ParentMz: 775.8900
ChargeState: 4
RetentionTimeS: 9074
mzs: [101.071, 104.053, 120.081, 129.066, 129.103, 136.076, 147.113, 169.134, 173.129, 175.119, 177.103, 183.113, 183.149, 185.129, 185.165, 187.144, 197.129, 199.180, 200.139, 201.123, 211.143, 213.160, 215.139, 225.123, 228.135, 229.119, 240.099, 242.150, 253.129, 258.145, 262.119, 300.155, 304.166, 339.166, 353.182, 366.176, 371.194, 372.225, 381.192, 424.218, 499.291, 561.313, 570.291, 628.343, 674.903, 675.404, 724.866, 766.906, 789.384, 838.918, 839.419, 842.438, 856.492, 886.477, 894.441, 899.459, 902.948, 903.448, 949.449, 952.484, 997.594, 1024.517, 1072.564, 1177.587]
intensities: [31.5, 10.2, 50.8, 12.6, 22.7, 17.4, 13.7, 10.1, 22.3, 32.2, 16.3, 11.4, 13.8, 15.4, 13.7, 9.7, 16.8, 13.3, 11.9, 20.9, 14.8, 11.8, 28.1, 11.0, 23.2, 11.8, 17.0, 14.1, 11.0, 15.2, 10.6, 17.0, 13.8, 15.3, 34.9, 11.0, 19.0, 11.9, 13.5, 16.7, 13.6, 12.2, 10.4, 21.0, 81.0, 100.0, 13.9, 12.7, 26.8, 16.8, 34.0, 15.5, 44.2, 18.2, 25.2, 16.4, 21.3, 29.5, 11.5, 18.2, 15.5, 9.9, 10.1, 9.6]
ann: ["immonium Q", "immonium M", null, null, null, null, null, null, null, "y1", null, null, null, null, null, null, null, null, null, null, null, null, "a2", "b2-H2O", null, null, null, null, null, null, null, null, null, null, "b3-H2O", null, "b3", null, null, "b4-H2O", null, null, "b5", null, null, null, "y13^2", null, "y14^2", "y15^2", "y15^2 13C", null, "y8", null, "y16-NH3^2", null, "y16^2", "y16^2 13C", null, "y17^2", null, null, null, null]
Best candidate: ELQAQLQEQQVQVEMDMSKPDLTAALR as its M+1 isotope (confidence 65%) or ELQAQLQ(+0.98)EQQVQVEMDMSKPDLTAALR (confidence 10%) or ELQAQLQEQ(+0.98)QVQVEMDMSKPDLTAALR (confidence 5%) or ELQAQLQEQQ(+0.98)VQVEMDMSKPDLTAALR (confidence 5%)
Source protein: Desmin (DES, P17661); Organism: Homo sapiens; Neutral mass: 3099.531 Da (M+1 peak)

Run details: Sampled organism(s): Homo sapiens. Sample conditions: material: prostate tissue, formalin-fixed paraffin-embedded; method: Super-SILAC spike-in standard, SAX fractionation, Q Exactive; extract: whole cell protein extract, FASP digest. Digestion enzyme: trypsin. Peptides were fragmented with HCD.